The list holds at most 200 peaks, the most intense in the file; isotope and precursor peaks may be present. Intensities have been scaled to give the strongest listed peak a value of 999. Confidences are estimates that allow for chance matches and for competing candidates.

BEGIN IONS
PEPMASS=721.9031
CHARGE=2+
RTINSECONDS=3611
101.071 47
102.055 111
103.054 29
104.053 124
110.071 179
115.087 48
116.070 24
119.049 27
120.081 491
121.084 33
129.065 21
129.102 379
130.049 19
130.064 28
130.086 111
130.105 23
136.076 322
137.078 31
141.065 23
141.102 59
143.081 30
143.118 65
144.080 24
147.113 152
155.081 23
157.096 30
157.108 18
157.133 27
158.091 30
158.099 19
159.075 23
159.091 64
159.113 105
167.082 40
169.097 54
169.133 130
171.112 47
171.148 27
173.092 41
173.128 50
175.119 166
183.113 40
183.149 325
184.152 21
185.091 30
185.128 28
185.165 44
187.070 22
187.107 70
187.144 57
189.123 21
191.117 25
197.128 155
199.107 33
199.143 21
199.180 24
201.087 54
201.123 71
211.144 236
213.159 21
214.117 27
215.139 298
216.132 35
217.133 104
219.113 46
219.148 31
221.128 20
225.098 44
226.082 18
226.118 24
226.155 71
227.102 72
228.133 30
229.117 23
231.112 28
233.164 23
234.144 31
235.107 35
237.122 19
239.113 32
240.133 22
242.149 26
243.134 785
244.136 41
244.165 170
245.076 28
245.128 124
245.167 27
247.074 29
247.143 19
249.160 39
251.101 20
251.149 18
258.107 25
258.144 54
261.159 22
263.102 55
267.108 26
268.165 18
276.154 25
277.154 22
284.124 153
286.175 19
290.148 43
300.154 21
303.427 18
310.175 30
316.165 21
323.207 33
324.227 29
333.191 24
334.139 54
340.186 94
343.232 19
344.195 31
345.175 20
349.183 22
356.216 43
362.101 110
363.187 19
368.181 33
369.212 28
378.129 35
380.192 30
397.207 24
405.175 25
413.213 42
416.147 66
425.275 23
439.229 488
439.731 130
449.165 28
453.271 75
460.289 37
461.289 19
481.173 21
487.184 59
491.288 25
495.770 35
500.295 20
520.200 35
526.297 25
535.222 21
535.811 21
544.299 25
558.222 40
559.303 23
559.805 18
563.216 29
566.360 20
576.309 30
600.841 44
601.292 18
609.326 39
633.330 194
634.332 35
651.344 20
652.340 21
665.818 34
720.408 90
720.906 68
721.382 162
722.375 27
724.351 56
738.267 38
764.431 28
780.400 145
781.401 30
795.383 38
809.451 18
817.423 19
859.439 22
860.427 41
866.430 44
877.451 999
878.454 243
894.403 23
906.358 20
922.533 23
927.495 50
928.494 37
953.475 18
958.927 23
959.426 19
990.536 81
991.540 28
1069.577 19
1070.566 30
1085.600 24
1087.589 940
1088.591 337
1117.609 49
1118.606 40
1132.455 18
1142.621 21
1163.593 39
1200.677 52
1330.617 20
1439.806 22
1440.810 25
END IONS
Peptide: IEIPLPFGGK(ac)SSR 0.80 / another sequence or form 0.20
Precursor neutral mass: 1441.792 Da
Annotated peaks: 102.055 (Imm-E), 120.081 (Imm-F), 121.084 (Imm-F M+1), 143.118 (Imm-K(ac)), 157.108 (y_1-18), 158.091 (y_1-17), 175.119 (y_1), 183.149 (IP-28 internal), 184.152 (IP-28 internal M+1), 211.144 (IP internal), 215.139 (a_2), 217.133 (PF-28 internal), 228.133 (GK(ac) internal), 240.133 (K(ac)S-18 internal), 243.134 (b_2), 244.136 (b_2 M+1), 245.128 (PF internal), 258.144 (K(ac)S internal), 324.227 (IPL internal), 340.186 (EIP internal), 345.175 (K(ac)SS internal), 349.183 (y_3), 356.216 (b_3), 425.275 (a_4), 439.229 (y_8^2+), 439.731 (y_8^2+ M+1), 453.271 (b_4), 495.770 (y_9^2+), 544.299 (y_10^2+), 566.360 (b_5), 576.309 (y_5), 600.841 (y_11^2+), 633.330 (y_6), 634.332 (y_6 M+1), 780.400 (y_7), 781.401 (y_7 M+1), 859.439 (y_8-18), 860.427 (y_8-17), 877.451 (y_8), 878.454 (y_8 M+1), 990.536 (y_9), 991.540 (y_9 M+1), 1069.577 (y_10-18), 1070.566 (y_10-17), 1087.589 (y_10), 1088.591 (y_10 M+1), 1200.677 (y_11)

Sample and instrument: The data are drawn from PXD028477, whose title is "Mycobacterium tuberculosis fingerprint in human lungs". Organisms in this study: Homo sapiens and Mycobacterium tuberculosis H37Rv. Recorded for this sample: material: exhaled breath condensate; extract: total protein, trypsin digest. Digestion: trypsin. For these measurements the instrument was Q Exactive HF-X.